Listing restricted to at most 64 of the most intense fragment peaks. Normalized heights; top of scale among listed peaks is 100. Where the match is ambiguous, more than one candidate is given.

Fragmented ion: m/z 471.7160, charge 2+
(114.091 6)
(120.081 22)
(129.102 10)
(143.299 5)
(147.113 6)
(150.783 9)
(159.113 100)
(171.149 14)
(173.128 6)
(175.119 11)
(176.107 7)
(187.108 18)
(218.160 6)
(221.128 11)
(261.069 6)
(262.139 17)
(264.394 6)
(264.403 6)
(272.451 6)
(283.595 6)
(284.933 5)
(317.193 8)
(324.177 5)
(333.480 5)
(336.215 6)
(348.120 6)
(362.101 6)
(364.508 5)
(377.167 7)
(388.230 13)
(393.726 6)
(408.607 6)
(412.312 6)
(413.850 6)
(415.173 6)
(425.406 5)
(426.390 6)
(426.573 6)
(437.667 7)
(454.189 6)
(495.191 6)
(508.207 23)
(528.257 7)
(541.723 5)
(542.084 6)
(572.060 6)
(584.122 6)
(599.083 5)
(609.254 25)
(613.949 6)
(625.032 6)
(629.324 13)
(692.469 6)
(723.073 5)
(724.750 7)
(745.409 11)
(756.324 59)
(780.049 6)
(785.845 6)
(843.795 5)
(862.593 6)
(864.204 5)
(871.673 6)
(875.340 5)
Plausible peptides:
* SVFTMDDK, probability 99%
Modified residues: none; Elemental formula: C40H63N9O15S; Share of listed intensity explained: 47%; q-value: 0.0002; Taxon: Chlamydomonas reinhardtii; Measured neutral mass: 941.417 Da
Fragment annotation: 120.08 -> Imm-F, 129.10 -> y1-18, 147.11 -> y1, 159.11 -> a2, 187.11 -> b2, 262.14 -> y2, 348.12 -> internal TMD, 362.10 -> internal MDD, 377.17 -> y3, 495.19 -> internal FTMD, 508.21 -> y4, 609.25 -> y5, 756.32 -> y6

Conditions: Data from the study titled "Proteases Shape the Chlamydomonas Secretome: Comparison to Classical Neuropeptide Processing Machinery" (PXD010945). The sample originates from Chlamydomonas reinhardtii. Experimental condition: material: soluble secretome of mating gametes; extract: SDS-PAGE gel slice, tryptic digest. Digestion of the proteins employed trypsin. The mass spectrometer used for acquisition was Orbitrap Fusion.